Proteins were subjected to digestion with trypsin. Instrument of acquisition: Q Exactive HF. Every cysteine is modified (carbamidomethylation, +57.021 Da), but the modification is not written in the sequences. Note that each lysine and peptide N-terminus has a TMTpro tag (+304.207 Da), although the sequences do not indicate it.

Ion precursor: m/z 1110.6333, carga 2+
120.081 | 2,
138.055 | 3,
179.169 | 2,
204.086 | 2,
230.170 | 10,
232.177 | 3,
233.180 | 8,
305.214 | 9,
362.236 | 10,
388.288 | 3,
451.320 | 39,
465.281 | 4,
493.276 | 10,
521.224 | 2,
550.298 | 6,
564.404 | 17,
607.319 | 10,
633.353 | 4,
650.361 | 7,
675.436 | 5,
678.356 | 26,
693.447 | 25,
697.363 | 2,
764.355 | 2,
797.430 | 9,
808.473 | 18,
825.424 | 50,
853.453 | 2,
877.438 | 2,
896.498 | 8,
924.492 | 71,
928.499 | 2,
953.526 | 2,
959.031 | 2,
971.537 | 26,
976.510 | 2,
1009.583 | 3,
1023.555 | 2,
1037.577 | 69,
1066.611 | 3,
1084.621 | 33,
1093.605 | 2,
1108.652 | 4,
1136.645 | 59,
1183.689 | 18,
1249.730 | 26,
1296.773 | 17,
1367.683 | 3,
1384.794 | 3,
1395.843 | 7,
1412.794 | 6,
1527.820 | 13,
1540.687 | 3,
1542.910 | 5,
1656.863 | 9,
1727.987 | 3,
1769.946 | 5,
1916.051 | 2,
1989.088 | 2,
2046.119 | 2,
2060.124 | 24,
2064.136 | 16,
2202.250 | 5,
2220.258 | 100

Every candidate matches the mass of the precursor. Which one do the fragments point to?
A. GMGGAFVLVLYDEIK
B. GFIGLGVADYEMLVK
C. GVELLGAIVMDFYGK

Answer: A
b and y ions that find a matching peak: 25 for A, 3 for B and 3 for C.

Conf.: near certain
Fragment annotation: {"immonium F": 120.081, "whole tag": 305.214, "b1": 362.236, "y1": 451.320, "a2": 465.281, "b2": 493.276, "LYDE internal": 521.224, "b3": 550.298, "y2": 564.404, "b4": 607.319, "a5": 650.361, "y3-H2O": 675.436, "b5": 678.356, "y3": 693.447, "a6": 797.430, "y4": 808.473, "b6": 825.424, "a7": 896.498, "b7": 924.492, "y5-H2O": 953.526, "y5": 971.537, "a8": 1009.583, "b8": 1037.577, "y6-H2O": 1066.611, "y6": 1084.621, "a9": 1108.652, "b9": 1136.645, "y7": 1183.689, "b10": 1249.730, "y8": 1296.773, "a11": 1384.794, "y9": 1395.843, "b11": 1412.794, "b12": 1527.820, "y10": 1542.910, "b13": 1656.863, "y13": 1727.987, "b14": 1769.946, "precursor": 2220.258}